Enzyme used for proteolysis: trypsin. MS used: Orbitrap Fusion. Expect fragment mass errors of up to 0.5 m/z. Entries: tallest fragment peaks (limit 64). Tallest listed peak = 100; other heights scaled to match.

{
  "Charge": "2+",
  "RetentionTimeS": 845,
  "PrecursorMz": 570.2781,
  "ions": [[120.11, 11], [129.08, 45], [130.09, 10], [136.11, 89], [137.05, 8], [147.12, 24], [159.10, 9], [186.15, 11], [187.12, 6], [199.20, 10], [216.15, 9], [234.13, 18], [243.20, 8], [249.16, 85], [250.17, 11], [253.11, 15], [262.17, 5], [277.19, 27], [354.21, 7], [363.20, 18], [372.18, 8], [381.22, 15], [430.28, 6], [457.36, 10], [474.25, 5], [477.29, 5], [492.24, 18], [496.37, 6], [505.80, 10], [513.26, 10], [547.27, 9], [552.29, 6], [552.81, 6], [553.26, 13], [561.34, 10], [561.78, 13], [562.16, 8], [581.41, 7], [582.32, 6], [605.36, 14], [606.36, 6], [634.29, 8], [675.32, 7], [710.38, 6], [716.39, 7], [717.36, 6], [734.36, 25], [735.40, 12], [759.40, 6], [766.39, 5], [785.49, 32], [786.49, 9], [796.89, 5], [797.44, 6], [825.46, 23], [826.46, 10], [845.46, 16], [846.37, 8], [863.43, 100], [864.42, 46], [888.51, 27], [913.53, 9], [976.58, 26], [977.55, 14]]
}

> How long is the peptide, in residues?
A total of 9 residues.

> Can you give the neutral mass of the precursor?
Taking the proton mass 1.00728 off the m/z and then multiplying by 2 gives 1138.542 Da.

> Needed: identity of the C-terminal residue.
K (lysine).

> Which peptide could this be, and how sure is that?
YLEEIESEK
Conf.: 95%
Other contenders: YLEEIEESK (prob. 5%)
Two adjacent residues could be the other way round.

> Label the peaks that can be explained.
863.43 y7, 249.16 a2, 129.08 y1-18, 277.19 b2, 976.58 y8, 734.36 y6, 147.12 y1, 363.20 y3, 492.24 y4, 605.36 y5, 977.55 y8 iso1, 735.40 y6 iso1, 561.34 parent-18^2+, 716.39 y6-18, 759.40 b6-18, 606.36 y5 iso1, 474.25 y4-18

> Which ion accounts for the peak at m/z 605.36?
m/z 605.36 = y5; the last 5 residues (IESEK), charge 1+.

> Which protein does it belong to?
Pyridoxamine 5'-phosphate oxidase family protein (Nmar_1094, A9A4L2), residues 11 to 19.